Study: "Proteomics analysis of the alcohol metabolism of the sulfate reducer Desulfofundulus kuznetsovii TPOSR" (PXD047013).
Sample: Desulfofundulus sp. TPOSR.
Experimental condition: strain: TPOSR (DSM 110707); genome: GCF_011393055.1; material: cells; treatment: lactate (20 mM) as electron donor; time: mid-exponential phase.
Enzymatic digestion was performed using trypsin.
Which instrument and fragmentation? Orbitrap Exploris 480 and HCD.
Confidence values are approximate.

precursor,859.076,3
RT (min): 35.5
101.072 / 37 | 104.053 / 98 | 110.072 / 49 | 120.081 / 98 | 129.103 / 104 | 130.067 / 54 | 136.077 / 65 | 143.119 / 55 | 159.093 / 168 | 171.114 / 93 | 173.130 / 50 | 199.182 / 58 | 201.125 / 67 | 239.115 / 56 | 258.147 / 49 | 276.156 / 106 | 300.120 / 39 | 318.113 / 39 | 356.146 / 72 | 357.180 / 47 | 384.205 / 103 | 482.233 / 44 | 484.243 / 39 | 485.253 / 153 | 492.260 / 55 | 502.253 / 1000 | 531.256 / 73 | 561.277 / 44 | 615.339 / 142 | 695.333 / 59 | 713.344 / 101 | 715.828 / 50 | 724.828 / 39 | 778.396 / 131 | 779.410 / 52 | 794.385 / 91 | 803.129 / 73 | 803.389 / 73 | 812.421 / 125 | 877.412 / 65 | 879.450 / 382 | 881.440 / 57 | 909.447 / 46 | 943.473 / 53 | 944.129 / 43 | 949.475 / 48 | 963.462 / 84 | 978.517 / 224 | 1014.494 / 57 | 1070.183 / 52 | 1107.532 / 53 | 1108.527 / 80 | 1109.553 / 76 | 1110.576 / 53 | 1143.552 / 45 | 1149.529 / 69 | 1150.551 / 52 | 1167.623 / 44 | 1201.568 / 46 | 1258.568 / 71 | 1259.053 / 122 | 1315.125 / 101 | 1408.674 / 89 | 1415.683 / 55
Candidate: FVHTPMVHW[Oxidation]PDSM[Oxidation]VTYIPEEK
Match probability: 75%
Alternative assignments: FVHTPMVHWP[Oxidation]DSM[Oxidation]VTYIPEEK - 10%
The doubt is over which residue is modified.
Assigned peaks, assuming the first: 104.053: immonium M; 110.072: immonium H; 120.081: immonium F; 129.103: y1-H2O; 130.067: y2-NH3++; 136.077: immonium Y; 159.093: immonium W; 173.130: VT-CO internal; 201.125: VT internal; 239.115: HT internal; 258.147: y2-H2O; 276.156: y2; 300.120: PDS internal; 356.146: PEE internal; 357.180: b6++; 384.205: b3; 484.243: y4-H2O; 485.253: b4; 502.253: y4; 615.339: y5; 695.333: b6-H2O; 713.344: b6; 778.396: y6; 812.421: b7; 879.450: y7; 949.475: b8; 978.517: y8; 1108.527: y9-NH3